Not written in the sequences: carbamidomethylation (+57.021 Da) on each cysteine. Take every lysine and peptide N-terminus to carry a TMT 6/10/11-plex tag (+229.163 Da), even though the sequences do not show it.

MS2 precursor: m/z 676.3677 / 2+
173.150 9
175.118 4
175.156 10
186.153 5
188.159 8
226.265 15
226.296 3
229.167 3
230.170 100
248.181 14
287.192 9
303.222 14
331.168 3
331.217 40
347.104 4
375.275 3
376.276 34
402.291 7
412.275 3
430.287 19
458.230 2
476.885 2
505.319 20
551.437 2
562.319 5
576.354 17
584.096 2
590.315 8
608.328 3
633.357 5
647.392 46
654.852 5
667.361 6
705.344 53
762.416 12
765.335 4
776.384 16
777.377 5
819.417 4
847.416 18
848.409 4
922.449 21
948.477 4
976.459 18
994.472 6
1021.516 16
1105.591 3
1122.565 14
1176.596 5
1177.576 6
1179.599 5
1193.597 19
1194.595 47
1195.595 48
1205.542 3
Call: TVCDAAEK
Confidence: near certain
Molecular formula: C51[13C]8H100N12[15N]2O19S
Backbone bonds with an ion: 7 of 7
Fragment annotation: 230.17 cleaved tag, 705.34 b4, 647.39 y4, 331.22 b1, 376.28 y1, 922.45 y6, 505.32 y2, 430.29 b2, 976.46 b7, 847.42 b6, 576.35 y3, 776.38 b5, 1021.52 y7, 303.22 a1, 762.42 y5, 590.32 b3, 402.29 a2, 667.36 precursor-H2O++, 562.32 a3, 819.42 a6, 347.10 int CDA, 412.28 b2-H2O

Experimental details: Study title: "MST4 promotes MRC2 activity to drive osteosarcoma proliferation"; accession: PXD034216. Sample: Homo sapiens. Conditions of this sample: strain: SaOS-2; material: osteosarcoma cells; tmt mix: MST4 overexpression and empty vector control, three replicates each. Proteolysis: trypsin. Peptides were fragmented with HCD and the spectra were recorded on Orbitrap Fusion.